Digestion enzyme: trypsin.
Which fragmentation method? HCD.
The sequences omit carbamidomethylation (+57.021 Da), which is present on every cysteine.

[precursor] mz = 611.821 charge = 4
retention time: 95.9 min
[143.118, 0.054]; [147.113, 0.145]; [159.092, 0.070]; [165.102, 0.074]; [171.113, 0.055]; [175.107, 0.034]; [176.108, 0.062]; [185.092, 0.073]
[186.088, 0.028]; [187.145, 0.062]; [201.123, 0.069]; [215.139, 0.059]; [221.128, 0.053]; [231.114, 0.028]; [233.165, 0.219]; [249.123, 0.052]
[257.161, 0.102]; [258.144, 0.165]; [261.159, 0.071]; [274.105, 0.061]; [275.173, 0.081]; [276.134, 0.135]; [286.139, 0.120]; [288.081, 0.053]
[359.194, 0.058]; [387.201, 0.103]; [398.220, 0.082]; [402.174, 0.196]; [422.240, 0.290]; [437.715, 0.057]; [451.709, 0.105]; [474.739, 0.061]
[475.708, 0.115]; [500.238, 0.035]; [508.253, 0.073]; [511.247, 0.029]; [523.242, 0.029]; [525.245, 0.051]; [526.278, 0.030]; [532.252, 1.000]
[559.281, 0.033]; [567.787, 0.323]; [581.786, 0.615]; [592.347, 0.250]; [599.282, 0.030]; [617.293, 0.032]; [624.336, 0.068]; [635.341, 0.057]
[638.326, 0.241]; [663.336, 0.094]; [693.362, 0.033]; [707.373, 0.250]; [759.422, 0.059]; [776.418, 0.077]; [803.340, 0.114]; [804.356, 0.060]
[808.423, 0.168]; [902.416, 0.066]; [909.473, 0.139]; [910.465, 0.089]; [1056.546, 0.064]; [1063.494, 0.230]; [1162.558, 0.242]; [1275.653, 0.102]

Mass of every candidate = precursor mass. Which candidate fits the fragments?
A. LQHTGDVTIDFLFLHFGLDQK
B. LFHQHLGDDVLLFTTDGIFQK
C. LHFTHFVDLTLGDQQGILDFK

B, sequence LFHQHLGDDVLLFTTDGIFQK. b and y ion matches: 3 for A, 20 for B and 2 for C.

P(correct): 0.99
Matched peaks:
b(9)++	532.252
b(10)++	581.786
y(3)+	422.240
y(6)+	707.373
y(5)+	592.347
b(10)+	1162.558
b(11)++	638.326
b(9)+	1063.494
a(2)+	233.165
y(7)+	808.423
y(2)-NH3+	258.144
y(1)+	147.113
y(8)+	909.473
internal-FQ	276.134
internal-LGD	286.139
b(11)+	1275.653
y(2)-H2O+	257.161
b(5)+	663.336
b(3)+	398.220
y(2)+	275.173
b(6)+	776.418
b(2)+	261.159
y(9)+	1056.546
b(8)++	474.739
internal-TDG	274.105
a(5)+	635.341
internal-LG	171.113
internal-LG-CO	143.118
internal-GDD	288.081
internal-FT-CO	221.128
internal-FT	249.123
b(4)+	526.278
b(9)-H2O++	523.242
internal-FT-H2O	231.114